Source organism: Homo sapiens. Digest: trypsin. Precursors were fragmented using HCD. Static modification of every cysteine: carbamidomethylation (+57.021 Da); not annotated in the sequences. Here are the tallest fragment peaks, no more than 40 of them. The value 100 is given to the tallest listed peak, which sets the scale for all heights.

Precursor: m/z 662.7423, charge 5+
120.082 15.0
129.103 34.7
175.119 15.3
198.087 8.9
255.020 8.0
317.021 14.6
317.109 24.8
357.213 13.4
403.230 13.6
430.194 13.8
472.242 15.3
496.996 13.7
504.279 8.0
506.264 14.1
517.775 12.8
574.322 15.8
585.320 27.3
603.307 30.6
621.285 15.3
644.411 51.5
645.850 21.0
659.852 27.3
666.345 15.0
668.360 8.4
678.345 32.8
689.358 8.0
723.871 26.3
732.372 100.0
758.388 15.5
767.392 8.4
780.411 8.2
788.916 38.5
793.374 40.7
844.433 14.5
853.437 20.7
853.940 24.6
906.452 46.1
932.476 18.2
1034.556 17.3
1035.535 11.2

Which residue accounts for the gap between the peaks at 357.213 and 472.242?
Gap 115.029: aspartate (D), residue mass 115.027.

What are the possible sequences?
{"KVEDLKTEDFIQSAEISNDLKIDSSTVER": "confident, 99%"}

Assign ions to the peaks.
imm(F) = 120.082, y1 = 175.119, int SND = 317.109, b3 = 357.213, y3 = 403.230, int ISND = 430.194, b4 = 472.242, y4 = 504.279, y9²⁺ = 517.775, y10²⁺ = 574.322, b5 = 585.320, b10²⁺ = 603.307, b11²⁺ = 659.852, y6 = 678.345, b12²⁺ = 723.871, y13²⁺ = 732.372, b13-H2O²⁺ = 758.388, b13²⁺ = 767.392, y14-NH3²⁺ = 780.411, y14²⁺ = 788.916, y7 = 793.374, y15-H2O²⁺ = 844.433, y15²⁺ = 853.437, y15²⁺ isotope = 853.940, y8 = 906.452, y17²⁺ = 932.476, y9 = 1034.556

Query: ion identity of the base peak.
m/z 732.372 corresponds to y13²⁺, i.e. the last 13 residues (SNDLKIDSSTVER), charge 2+.

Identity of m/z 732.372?
m/z 732.372 = y13²⁺; the last 13 residues (SNDLKIDSSTVER), charge 2+.